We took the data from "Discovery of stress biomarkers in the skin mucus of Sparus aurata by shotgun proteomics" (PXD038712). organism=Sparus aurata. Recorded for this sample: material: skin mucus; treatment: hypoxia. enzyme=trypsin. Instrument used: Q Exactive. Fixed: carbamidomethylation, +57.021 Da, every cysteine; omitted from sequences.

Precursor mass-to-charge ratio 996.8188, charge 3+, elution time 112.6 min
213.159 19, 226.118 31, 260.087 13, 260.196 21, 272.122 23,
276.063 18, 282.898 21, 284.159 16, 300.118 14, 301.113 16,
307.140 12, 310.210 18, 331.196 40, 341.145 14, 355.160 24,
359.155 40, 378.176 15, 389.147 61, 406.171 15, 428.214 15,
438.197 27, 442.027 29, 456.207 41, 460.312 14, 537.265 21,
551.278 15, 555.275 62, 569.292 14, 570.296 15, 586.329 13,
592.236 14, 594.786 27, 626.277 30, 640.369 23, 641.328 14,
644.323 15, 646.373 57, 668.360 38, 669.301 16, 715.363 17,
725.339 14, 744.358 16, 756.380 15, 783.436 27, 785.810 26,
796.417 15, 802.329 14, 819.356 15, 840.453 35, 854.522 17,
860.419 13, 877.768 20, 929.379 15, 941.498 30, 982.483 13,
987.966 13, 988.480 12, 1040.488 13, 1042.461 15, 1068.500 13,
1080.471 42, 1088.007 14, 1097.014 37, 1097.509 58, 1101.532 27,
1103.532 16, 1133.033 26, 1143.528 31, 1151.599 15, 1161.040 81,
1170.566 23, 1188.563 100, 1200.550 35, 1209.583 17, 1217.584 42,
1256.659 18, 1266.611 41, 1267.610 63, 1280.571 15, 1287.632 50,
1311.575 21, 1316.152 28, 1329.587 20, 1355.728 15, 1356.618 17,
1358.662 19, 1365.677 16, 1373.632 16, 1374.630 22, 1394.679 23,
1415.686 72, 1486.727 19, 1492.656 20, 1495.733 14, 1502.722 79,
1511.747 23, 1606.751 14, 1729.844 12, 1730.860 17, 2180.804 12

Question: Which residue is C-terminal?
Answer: K = lysine.

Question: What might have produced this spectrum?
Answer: VGDSPVIGAGGYADNLSGAVSCTGHGESILK, 0.99

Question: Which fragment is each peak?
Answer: 260.196: y2+, 460.312: y4+, 646.373: y6+, 783.436: y7+, 840.453: y8+, 941.498: y9+, 1101.532: y10+, 1188.563: y11+, 594.786: y11++, 1287.632: y12+, 644.323: y12++, 1358.662: y13+, 1415.686: y14+, 1502.722: y15+, 1729.844: y17+, 1068.500: y21++, 1097.014: y22++, 1161.040: y24++, 1217.584: y25++, 272.122: b3+, 359.155: b4+, 456.207: b5+, 555.275: b6+, 668.360: b7+, 796.417: b9+, 1373.632: b15+, 1200.550: b26++, 1088.007: y22-H2O++, 341.145: b4-H2O+, 438.197: b5-H2O+, 537.265: b6-H2O+, 428.214: a5+, 640.369: a7+, 213.159: internal VI, 260.087: internal GDS, 284.159: internal SPV, 300.118: internal DSP, 301.113: internal ADN, 310.210: internal PVI, 1097.509: y22++ iso1, 1374.630: b15+ iso1, 1730.860: y17+ iso1

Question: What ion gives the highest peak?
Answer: At m/z 1188.563 the ion is y11+, which denotes the last 11 residues (SCTGHGESILK), charge 1+.

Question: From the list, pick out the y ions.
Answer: y2, y4, y6, y7, y8, y9, y10, y11, y12, y13, y14, y15, y17, y21, y22, y24 and y25.

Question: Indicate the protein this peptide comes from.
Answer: Isoaspartyl peptidase/L-asparaginase (si:dkey-103j14.5, A0A671WST8), residues 217 to 247.

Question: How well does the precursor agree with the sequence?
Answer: Calculated m/z 996.8171 implies an error of +1.7 ppm.